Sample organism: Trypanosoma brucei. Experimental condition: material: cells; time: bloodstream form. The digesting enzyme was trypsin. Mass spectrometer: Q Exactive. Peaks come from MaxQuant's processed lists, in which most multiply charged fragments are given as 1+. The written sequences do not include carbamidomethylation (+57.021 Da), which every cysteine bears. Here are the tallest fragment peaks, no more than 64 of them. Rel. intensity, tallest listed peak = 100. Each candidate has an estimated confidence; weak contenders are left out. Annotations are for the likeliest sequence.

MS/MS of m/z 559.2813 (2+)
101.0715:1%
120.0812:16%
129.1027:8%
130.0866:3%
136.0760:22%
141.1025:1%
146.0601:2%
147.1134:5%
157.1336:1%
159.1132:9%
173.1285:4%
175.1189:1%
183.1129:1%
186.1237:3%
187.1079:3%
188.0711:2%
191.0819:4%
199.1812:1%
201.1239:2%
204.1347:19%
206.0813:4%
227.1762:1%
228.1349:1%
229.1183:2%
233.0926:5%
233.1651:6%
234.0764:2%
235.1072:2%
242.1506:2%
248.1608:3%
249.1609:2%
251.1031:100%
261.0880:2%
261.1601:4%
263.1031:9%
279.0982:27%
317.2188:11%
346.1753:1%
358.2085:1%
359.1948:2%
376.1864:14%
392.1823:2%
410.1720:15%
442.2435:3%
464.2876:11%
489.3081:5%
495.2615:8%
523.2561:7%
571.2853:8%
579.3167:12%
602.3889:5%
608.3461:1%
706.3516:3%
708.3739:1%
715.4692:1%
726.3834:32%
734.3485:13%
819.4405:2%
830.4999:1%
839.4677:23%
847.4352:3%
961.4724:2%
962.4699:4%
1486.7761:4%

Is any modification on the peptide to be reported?
No reportable modification.

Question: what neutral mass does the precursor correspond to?
That works out to 1116.548 Da: (m/z − 1.00728) × 2.

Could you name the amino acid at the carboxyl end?
Lysine (K)

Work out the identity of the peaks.
120.0812 imm F, 129.1027 y1-H2O, 130.0866 y1-NH3, 136.0760 imm Y, 147.1134 y1, 186.1237 y2-H2O, 187.1079 y2-NH3, 204.1347 y2, 233.1651 int. LF-CO, 235.1072 int. FD-CO, 251.1031 a2, 261.0880 b2-H2O, 261.1601 int. LF, 263.1031 int. FD, 279.0982 b2, 317.2188 y3, 376.1864 int. LFD, 392.1823 b3, 410.1720 int. FDF, 464.2876 y4, 523.2561 int. LFDF, 579.3167 y5, 708.3739 y6-H2O, 726.3834 y6, 839.4677 y7

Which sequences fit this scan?
DYLFDFIGK
Chance of being right: 0.99